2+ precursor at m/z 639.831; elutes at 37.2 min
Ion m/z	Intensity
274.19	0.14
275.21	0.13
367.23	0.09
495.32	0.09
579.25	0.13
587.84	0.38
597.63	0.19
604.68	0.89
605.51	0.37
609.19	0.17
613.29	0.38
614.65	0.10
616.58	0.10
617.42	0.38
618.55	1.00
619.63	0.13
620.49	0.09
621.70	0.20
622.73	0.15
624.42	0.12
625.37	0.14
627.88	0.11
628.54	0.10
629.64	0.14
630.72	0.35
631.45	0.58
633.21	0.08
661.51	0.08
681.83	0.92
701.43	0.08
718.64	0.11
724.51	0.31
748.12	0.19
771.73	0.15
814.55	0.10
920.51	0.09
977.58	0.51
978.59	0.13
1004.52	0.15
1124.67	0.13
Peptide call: [Carbamidomethyl]-PFGC[Carbamidomethyl]VTLGDKK
Posterior probability: 85%
Other contenders: something else [15%]
Modified residues: carbamidomethylation on the N-terminus and carbamidomethylation on C4 | Elemental formula: C56H91N15O17S | Explained intensity: 18% | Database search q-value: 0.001 | Precursor neutral mass: 1277.647 Da
Peak identities:
m/z 274.19: a2
m/z 630.72: precursor-H2O 2+
m/z 661.51: y6
m/z 701.43: b6-H2O
m/z 814.55: b7-H2O
m/z 920.51: y8
m/z 977.58: y9
m/z 978.59: y9 iso1
m/z 1004.52: b9
m/z 1124.67: y10

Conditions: Organism(s): Mus musculus. Proteins were proteolysed with trypsin. Acquisition: CID on Orbitrap Fusion ETD. Fragment tolerance: 0.5 m/z.